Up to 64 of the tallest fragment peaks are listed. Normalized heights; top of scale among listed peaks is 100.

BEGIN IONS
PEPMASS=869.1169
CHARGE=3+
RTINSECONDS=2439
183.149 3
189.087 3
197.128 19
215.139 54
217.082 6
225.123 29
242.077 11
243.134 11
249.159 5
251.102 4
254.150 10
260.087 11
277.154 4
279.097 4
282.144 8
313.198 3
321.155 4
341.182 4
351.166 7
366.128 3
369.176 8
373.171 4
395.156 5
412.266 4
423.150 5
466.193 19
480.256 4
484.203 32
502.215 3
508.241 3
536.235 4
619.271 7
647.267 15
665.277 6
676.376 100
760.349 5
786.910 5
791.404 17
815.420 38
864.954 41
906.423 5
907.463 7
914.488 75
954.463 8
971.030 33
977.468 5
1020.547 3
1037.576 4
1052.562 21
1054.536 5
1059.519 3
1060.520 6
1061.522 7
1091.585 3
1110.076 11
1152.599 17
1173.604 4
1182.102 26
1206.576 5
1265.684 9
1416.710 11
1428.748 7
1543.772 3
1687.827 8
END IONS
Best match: ELGSDYIVVGRPITQADDPVAAYR
Estimated confidence: firm, 99%
Other possibilities: none close
PTMs: none
Chemical formula: C115H181N31O38
Mass error: +4.0 ppm
Explained intensity: 80%
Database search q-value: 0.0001
Protein: Orotidine 5'-phosphate decarboxylase (pyrF, C7GD17)
Organism: Roseburia intestinalis
Measured neutral mass: 2604.329 Da
Stretches of unproven order: E1-L2, G3-S4, P12-I13, T14-Q15, P19-V20, A21-R24
Explained peaks:
676.376,y6
914.488,y17++
215.139,a2
864.954,y16++
815.420,y15++
971.030,y18++
484.203,b5-H2O
225.123,b2-H2O
1182.102,y22++
1052.562,y19++
197.128,internal-PV
791.404,y7
647.267,b6-H2O
242.077,internal-GSD-H2O
260.087,internal-GSD
243.134,b2
1416.710,y13
1110.076,y20++
282.144,b3-H2O
369.176,b4-H2O
665.277,b6
977.468,y9
249.159,internal-YI-CO
906.423,y8
760.349,b7-H2O
1054.536,b20-H2O++
1206.576,y11
786.910,y14++
423.150,internal-GSDY
373.171,internal-LGSD
412.266,internal-VVGR
321.155,y2-NH3
480.256,y4
251.102,internal-DY-CO
277.154,internal-YI
279.097,internal-DY
313.198,internal-VGR
366.128,internal-SDY
502.215,b5

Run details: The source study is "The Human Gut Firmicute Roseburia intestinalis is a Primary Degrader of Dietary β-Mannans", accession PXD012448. The sample was sourced from Roseburia intestinalis L1-82. Sample conditions: strain: L1-82; genome: PRJNA30005; medium: YCFA with 0.5% glucose; time: mid-exponential phase. The proteins had been digested by trypsin. The mass spectrometer used was Q Exactive, with HCD as the fragmentation method.